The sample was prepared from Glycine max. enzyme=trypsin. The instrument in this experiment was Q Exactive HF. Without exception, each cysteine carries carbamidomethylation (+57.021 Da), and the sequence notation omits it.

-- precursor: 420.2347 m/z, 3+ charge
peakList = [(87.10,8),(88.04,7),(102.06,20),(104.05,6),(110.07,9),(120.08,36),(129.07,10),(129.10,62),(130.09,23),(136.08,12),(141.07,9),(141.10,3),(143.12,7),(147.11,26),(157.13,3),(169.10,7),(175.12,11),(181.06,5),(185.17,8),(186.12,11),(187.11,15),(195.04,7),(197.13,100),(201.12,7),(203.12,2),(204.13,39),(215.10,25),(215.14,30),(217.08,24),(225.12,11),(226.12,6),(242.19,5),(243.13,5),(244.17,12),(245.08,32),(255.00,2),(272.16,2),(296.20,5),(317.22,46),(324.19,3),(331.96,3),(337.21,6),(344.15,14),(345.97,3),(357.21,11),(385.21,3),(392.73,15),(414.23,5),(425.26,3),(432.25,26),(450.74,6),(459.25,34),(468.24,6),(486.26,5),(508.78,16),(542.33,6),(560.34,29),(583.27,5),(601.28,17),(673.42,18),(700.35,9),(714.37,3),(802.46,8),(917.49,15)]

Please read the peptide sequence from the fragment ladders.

The neutral mass calculated from the precursor m/z 420.2347 and charge 3+ is 1257.682 Da.

y series from the C-terminal end, starting value H2O + H+ (19.018):
y1 147.11: +128.09 = K
y2 204.13: +57.02 = G
y3 317.22: +113.09 = L/I
y4 432.25: +115.03 = D
y5 560.34: +128.09 = K
y6 673.42: +113.08 = L/I
y7 802.46: +129.04 = E
y8 917.49: +115.03 = D
Subtract the last y ion from the whole peptide (MH+): 341.20 = a gap (residues unknown)

From these steps alone: (341.20 Da)DELKDLGK. Each L may be isoleucine.

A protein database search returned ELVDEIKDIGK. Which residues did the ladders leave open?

Gap 341.20 -> ELV (341.195)
Whole peptide: calculated 1257.682 Da, measured 1257.682.

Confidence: confident, 99%
Ions assigned:
- immonium D, 88.04
- a1, 102.06
- y1-H2O, 129.10
- y1-NH3, 130.09
- y1, 147.11
- y2-H2O, 186.12
- y2-NH3, 187.11
- y2, 204.13
- internal VD, 215.10
- a2, 215.14
- internal DE-CO, 217.08
- b2-H2O, 225.12
- internal IK, 242.19
- b2, 243.13
- internal DE, 245.08
- y5-NH3++, 272.16
- y3, 317.22
- b3-H2O, 324.19
- y6++, 337.21
- internal VDE, 344.15
- internal IKD, 357.21
- y7-H2O++, 392.73
- b7++, 414.23
- y4, 432.25
- y8-NH3++, 450.74
- y8++, 459.25
- internal DEIK, 486.26
- y9++, 508.78
- y5-H2O, 542.33
- y5, 560.34
- y6, 673.42
- y7, 802.46
- y8, 917.49